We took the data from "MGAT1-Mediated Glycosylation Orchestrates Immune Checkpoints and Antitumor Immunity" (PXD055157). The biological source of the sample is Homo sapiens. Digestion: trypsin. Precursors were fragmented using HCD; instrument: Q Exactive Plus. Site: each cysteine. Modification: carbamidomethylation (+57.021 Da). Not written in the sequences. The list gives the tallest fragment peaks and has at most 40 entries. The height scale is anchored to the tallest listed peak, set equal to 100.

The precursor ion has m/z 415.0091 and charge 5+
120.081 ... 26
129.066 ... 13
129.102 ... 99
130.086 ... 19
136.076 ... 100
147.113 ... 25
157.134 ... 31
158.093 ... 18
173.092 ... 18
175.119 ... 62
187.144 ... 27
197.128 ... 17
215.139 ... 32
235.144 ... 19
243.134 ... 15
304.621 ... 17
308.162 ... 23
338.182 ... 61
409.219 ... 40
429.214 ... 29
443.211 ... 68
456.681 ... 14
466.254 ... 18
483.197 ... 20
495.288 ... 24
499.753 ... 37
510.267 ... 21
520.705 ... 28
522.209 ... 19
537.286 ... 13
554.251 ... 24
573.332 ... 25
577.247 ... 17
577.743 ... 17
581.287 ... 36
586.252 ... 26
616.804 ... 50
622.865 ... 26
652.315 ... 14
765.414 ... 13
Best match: RHEMPPHIYAITDTAYR
Assignment confidence: 99%
PTMs: none
Calculated monoisotopic mass: 2070.0105 Da
Precursor mass error: -0.7 ppm
Explained intensity: 51%
Backbone bonds with an ion: 9 of 16
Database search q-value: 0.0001
Protein match: Myosin-9 (MYH9, P35579)
Position in protein: 143-159
Taxon: Homo sapiens
Observed mass: 2070.009 Da
Stretches of unproven order: R1-M4, P5-H7, I11-D13
Peaks accounted for:
120.081 ... 26 (?)
129.066 ... 13 (?)
129.102 ... 99 (?)
130.086 ... 19 (?)
136.076 ... 100 (imm. Y)
147.113 ... 25 (?)
157.134 ... 31 (?)
158.093 ... 18 (y1-17)
173.092 ... 18 (TA internal)
175.119 ... 62 (y1)
187.144 ... 27 (IT-28 internal)
197.128 ... 17 (IT-18 internal)
215.139 ... 32 (IT internal)
235.144 ... 19 (?)
243.134 ... 15 (?)
304.621 ... 17 (?)
308.162 ... 23 (?)
338.182 ... 61 (y2)
409.219 ... 40 (y3)
429.214 ... 29 (?)
443.211 ... 68 (b7^2)
456.681 ... 14 (?)
466.254 ... 18 (?)
483.197 ... 20 (?)
495.288 ... 24 (?)
499.753 ... 37 (b8^2)
510.267 ... 21 (y4)
520.705 ... 28 (?)
522.209 ... 19 (?)
537.286 ... 13 (?)
554.251 ... 24 (b4)
573.332 ... 25 (?)
577.247 ... 17 (?)
577.743 ... 17 (?)
581.287 ... 36 (b9^2)
586.252 ... 26 (?)
616.804 ... 50 (b10^2)
622.865 ... 26 (?)
652.315 ... 14 (?)
765.414 ... 13 (?)